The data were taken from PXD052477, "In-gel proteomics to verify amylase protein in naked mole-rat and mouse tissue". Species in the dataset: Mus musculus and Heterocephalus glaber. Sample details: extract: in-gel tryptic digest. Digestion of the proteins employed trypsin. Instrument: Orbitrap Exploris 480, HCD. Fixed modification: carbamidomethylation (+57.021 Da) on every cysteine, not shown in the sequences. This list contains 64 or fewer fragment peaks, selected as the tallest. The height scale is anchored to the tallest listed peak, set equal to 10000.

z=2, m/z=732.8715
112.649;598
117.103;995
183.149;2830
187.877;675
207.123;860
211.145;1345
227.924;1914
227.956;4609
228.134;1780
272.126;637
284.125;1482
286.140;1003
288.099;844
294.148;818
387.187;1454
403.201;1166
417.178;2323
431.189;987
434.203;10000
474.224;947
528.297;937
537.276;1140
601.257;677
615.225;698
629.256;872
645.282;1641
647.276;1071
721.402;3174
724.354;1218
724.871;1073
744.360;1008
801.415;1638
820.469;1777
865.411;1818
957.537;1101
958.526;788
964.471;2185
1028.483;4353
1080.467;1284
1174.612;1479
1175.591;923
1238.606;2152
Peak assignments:
* 537.276 = y4
* 721.402 = y6
* 820.469 = y7
* 957.537 = y8
* 645.282 = b6
* 724.354 = p-NH3^2
ID: [Gln->pyro-Glu]-QANNPHVALYQAR
Est. probability: 0.90
Formula: C64H97N21O19; Theoretical neutral mass: 1463.7270 Da; Precursor error: +1.0 ppm; Share of listed intensity explained: 14%; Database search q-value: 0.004; Neutral mass: 1463.728 Da; Order not fixed by the main ion series: Q1-P5, A8-L9, Y10-R13